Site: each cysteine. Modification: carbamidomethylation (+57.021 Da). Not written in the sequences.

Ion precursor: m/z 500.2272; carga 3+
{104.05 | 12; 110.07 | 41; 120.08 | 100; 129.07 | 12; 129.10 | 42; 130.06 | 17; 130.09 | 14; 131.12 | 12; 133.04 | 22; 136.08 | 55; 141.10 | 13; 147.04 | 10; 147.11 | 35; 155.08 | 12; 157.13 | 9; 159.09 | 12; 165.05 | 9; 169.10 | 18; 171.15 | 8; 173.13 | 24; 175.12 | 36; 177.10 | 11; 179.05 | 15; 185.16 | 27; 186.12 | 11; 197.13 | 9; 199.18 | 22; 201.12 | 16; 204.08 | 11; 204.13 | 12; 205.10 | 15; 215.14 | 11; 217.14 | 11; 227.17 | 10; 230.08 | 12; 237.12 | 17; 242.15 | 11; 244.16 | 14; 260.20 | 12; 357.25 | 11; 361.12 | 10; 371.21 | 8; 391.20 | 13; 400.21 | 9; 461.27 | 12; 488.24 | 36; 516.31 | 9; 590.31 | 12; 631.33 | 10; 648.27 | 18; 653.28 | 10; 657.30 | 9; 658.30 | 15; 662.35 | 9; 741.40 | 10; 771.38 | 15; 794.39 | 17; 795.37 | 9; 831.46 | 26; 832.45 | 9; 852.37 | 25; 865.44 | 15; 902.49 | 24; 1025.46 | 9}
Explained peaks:
y1: 147.11
y4: 461.27
y5: 590.31
y7: 794.39
y8: 865.44
y9: 1025.46
b2: 230.08
b3: 361.12
y1-H2O: 129.10
y1-NH3: 130.09
immonium M: 104.05
immonium F: 120.08
immonium C(cam): 133.04
Proposed sequence: NDMLCAGFEEGKK
Confidence: 99%
Also possible: none in contention
Modifications: only the fixed ones; Elemental formula: C62H99N17O22S2; Monoisotopic mass: 1497.6592 Da; Intensity explained: 28%; Backbone bonds with an ion: 8 of 12; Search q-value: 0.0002; From protein: Serine protease 27 (PRSS27, Q9BQR3); Measured neutral mass: 1497.660 Da; Order taken from the database: N1-D2, G7-F8, E10-K12

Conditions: The analysed material came from Homo sapiens. The sample: material: saliva. Protease for the digest: trypsin. Instrument: Q Exactive, HCD.